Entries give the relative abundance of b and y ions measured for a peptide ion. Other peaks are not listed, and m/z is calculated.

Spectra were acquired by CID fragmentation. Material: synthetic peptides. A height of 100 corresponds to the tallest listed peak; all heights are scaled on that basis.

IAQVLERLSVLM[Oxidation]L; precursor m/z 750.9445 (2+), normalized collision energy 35
279.1373	11	y2
313.1870	2	b3
392.2214	34	y3
405.7452	1	b7^2
412.2554	2	b4
424.2571	1	y7^2
488.7784	7	y8^2
491.2898	10	y4
525.3395	4	b5
545.3204	2	y9^2
555.3375	2	b10^2
578.3218	11	y5
611.8795	8	b11^2
654.3821	8	b6
658.8840	7	y11^2
685.3972	100	b12^2
691.4059	8	y6
694.4025	29	y12^2
810.4832	6	b7
847.5070	8	y7
923.5673	15	b8
976.5496	7	y8
1010.5993	27	b9
1089.6337	6	y9
1109.6677	71	b10
1188.7020	2	y10
1222.7518	28	b11

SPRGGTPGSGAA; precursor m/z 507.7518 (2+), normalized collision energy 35
161.0921	1	y2
218.1135	3	y3
305.1456	1	y4
341.1932	2	b3
362.1670	1	y5
398.2146	1	b4
399.1987	4	b9^2
427.7094	22	b10^2
455.2361	3	b5
459.2198	52	y6
463.2279	100	b11^2
464.2358	1	y11^2
556.2838	46	b6
560.2675	3	y7
710.3580	4	b8
797.3900	12	b9
830.4115	1	y10
854.4115	4	b10

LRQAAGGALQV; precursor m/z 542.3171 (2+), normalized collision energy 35
246.1448	10	y2
270.1924	2	b2
359.2289	15	y3
363.2063	7	b8^2
398.2510	2	b3
419.7483	20	b9^2
430.2660	22	y4
469.2881	10	b4
483.7776	100	b10^2
485.7751	5	y10^2
487.2875	5	y5
597.3467	10	b6
615.3461	7	y7
654.3682	10	b7
725.4053	27	b8
814.4418	5	y9
838.4894	39	b9

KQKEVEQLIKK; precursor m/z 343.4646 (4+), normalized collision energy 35
130.1021	5	y3^3
147.1128	6	y1
194.6496	5	y3^2
251.1916	4	y4^2
257.1608	9	b2
257.6528	7	b4^2
275.2078	14	y2
286.5200	8	y7^3
307.1870	4	b5^2
315.2209	9	y5^2
329.5342	5	y8^3
366.2169	2	b9^3
371.7083	16	b6^2
372.2325	6	y9^3
379.7422	11	y6^2
385.2558	2	b3
388.2918	15	y3
408.9152	100	b10^3
414.9187	13	y10^3
429.2764	24	y7^2
435.7376	2	b7^2
492.2797	5	b8^2
493.7977	5	y8^2
501.3759	6	y4
548.8217	1	b9^2
613.3668	1	b5
629.4344	1	y5

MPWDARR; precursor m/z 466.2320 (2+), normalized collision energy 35
175.1190	34	y1
229.1005	5	b2
259.1457	8	y4^2
331.2201	3	y2
352.1854	30	y5^2
379.1761	5	b6^2
400.7117	100	y6^2
402.2572	56	y3
415.1798	16	b3
517.2841	19	y4
530.2068	52	b4
601.2439	2	b5
703.3634	11	y5
757.3450	33	b6
800.4162	5	y6

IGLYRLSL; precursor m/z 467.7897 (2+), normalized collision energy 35
171.1128	21	b2
219.1339	17	y2
244.6632	2	y4^2
284.1969	20	b3
302.1843	1	b5^2
332.2180	6	y3
358.7263	3	b6^2
382.7369	67	y6^2
402.2423	54	b7^2
411.2476	15	y7^2
447.2602	5	b4
488.3191	29	y4
603.3613	15	b5
651.3824	100	y5
716.4454	27	b6
764.4665	67	y6
803.4774	41	b7
821.4880	84	y7

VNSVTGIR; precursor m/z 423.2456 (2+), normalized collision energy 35
175.1190	14	y1
214.1186	48	b2
288.2030	3	y2
301.1506	14	b3
345.2245	21	y3
373.7114	28	y7^2
400.2191	14	b4
446.2722	83	y4
501.2667	3	b5
545.3406	24	y5
632.3726	100	y6
671.3723	3	b7
746.4155	10	y7

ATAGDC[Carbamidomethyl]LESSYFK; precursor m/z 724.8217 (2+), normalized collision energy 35
244.1292	2	b3
294.1812	10	y2
301.1506	3	b4
380.6792	2	y6^2
416.1776	8	b5
457.2445	14	y3
517.2366	5	y8^2
544.2766	16	y4
574.7501	2	y9^2
576.2083	4	b6
603.2608	3	y10^2
631.3086	39	y5
638.7794	100	y11^2
689.2923	23	b7
760.3512	38	y6
818.3349	11	b8
873.4352	20	y7
905.3669	4	b9
992.3989	4	b10
1033.4659	31	y8
1148.4928	14	y9
1155.4623	5	b11
1205.5143	33	y10
1276.5514	19	y11
1302.5306	5	b12

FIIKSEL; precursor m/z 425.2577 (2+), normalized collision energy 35
132.1019	1	y1
261.1445	37	y2
348.1765	1	y3
359.7103	2	b6^2
374.2438	3	b3
476.2715	7	y4
589.3555	100	y5
702.4396	2	y6
718.4134	7	b6

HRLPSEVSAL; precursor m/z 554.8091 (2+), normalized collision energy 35
203.1390	4	y2
290.1711	4	y3
294.1673	16	b2
360.6930	12	b6^2
389.2395	7	y4
407.2514	20	b3
410.2272	43	b7^2
453.7432	65	b8^2
489.2618	100	b9^2
518.2820	3	y5
591.3362	3	b5
702.3668	19	y7
720.3787	17	b6
815.4509	9	y8
819.4471	31	b7
906.4792	7	b8
971.5520	4	y9
977.5163	7	b9

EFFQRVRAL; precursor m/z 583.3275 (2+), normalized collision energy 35
203.1390	3	y2
277.1183	5	b2
359.2401	9	y3
371.7378	3	y6^2
424.1867	2	b3
445.2720	5	y7^2
458.3085	17	y4
482.2616	36	b7^2
517.7802	24	b8^2
518.8062	100	y8^2
708.3464	11	b5
807.4148	3	b6

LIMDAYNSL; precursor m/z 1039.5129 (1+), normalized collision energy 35
496.2402	6	y4
544.2800	22	b5
567.2773	8	y5
682.3043	13	y6
707.3433	66	b6
813.3447	40	y7
821.3862	46	b7
908.4182	100	b8
926.4288	6	y8

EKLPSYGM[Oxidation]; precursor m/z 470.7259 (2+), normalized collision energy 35
166.0532	7	y1
223.0747	23	y2
234.6445	7	b4^2
258.1448	3	b2
371.2289	12	b3
386.1380	12	y3
473.1701	1	y4
570.2228	100	y5
683.3069	29	y6
718.3770	3	b6
775.3985	3	b7

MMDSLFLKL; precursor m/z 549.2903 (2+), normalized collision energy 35
260.1969	23	y2
260.6783	5	y4^2
263.0883	18	b2
373.2809	13	y3
378.1152	11	b3
418.2498	3	y7^2
465.1472	5	b4
483.7430	24	b8^2
520.3494	29	y4
578.2313	11	b5
633.4334	7	y5
720.4655	16	y6
725.2997	10	b6
835.4924	100	y7
838.3838	50	b7
966.5328	44	y8